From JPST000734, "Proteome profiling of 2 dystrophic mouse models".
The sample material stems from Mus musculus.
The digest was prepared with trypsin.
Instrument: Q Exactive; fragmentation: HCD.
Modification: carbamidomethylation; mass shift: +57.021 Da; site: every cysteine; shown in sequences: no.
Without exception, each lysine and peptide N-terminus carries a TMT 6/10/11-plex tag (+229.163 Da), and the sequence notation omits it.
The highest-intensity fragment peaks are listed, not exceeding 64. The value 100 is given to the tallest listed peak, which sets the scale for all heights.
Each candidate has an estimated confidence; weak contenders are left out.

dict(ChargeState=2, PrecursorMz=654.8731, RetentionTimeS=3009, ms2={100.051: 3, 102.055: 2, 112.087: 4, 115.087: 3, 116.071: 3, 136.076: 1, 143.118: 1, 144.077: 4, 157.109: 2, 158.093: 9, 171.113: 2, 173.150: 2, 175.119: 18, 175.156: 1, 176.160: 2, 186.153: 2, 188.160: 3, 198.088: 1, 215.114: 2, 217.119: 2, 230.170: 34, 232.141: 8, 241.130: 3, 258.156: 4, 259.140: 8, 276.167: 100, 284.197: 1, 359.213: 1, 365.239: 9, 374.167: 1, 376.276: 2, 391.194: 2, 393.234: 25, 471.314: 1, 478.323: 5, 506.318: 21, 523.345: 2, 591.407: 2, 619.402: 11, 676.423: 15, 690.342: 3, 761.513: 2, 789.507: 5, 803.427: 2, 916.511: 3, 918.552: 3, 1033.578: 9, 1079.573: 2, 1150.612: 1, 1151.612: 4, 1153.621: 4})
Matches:
- YLLGLEDTR (99%)
Molecular formula: C56[13C]4H98N13[15N]O18; Calculated monoisotopic mass: 1307.7288 Da; Intensity explained: 84%; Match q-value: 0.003; Protein match: Sarcalumenin (Srl, Q7TQ48); Protein positions: 111-119; Organism: Mus musculus; Precursor neutral mass: 1307.732 Da; Cleavage: one end was not made by the enzyme; Stretches of unproven order: none
Peak identities: y(2) 276.17, tag ion 230.17, b(1) 393.23, b(2) 506.32, y(1) 175.12, b(4) 676.42, b(3) 619.40, a(1) 365.24, b(7) 1033.58, y(1)-NH3 158.09, y(2)-NH3 259.14, b(5) 789.51, a(2) 478.32, y(2)-H2O 258.16, R-NH3 immonium 112.09, b(6) 918.55, y(6) 690.34, y(8) 916.51, y(7) 803.43, E immonium 102.06, a(5) 761.51, y(3) 391.19, y(1)-H2O 157.11, a(3) 591.41, int(LG) 171.11, int(LG-CO) 143.12, Y immonium 136.08, y(3)-NH3 374.17, int(LLG) 284.20